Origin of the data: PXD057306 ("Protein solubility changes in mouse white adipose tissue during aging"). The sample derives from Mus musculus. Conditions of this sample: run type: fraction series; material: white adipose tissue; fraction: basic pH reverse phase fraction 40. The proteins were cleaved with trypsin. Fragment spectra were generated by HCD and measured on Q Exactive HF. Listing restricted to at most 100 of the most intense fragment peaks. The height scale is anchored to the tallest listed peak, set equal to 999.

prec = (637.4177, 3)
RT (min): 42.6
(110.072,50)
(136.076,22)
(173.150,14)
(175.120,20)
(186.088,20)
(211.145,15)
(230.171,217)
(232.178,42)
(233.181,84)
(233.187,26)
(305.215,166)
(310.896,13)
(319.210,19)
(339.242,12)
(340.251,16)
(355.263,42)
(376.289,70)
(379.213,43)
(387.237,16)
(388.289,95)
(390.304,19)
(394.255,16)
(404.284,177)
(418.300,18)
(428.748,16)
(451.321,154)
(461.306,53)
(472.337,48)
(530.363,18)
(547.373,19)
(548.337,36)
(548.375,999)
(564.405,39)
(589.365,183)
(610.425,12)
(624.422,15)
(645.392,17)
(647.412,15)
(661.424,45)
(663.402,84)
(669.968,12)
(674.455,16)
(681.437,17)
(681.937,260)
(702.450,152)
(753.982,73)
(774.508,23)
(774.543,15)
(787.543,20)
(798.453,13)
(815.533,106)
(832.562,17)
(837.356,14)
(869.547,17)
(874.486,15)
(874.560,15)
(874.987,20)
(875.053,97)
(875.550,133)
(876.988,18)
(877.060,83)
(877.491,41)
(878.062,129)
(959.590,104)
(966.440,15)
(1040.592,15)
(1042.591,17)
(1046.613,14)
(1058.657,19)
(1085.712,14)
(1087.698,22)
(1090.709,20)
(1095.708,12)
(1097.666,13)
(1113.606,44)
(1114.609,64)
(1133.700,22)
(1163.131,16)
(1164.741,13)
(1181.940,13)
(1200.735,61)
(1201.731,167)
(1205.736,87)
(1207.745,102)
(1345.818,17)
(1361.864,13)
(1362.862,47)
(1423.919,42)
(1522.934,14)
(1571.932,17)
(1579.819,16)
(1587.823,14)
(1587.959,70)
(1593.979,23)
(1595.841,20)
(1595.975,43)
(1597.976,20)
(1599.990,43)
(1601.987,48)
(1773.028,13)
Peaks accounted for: 186.088 (int GQ), 305.215 (cleaved tag), 376.289 (a1+), 404.284 (b1+), 451.321 (y1+), 461.306 (b2+), 530.363 (y2-H2O+), 548.337 (int K(+304.21)D), 548.375 (y2+), 589.365 (b3+), 624.422 (b6++), 645.392 (y3-H2O+), 661.424 (int LK(+304.21)D), 663.402 (y3+), 674.455 (a4+), 681.937 (b7++), 702.450 (b4+), 753.982 (y8++), 774.508 (int LLK(+304.21)D), 787.543 (a5+), 815.533 (b5+), 1095.708 (y4+), 1362.862 (b7+)
Leading candidate: (+304.21)-VGQLLK(+304.21)DPK(+304.21) - 0.99
PTMs: a TMTpro tag on the N-terminus, a TMTpro tag on K6 and a TMTpro tag on K9
Elemental formula: C69[13C]21H155N15[15N]6O22
Explained intensity: 49%
Backbone bonds with an ion: 8 of 8
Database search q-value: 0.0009
Organism: Mus musculus
Neutral mass: 1909.231 Da
Residues the ladder does not order: none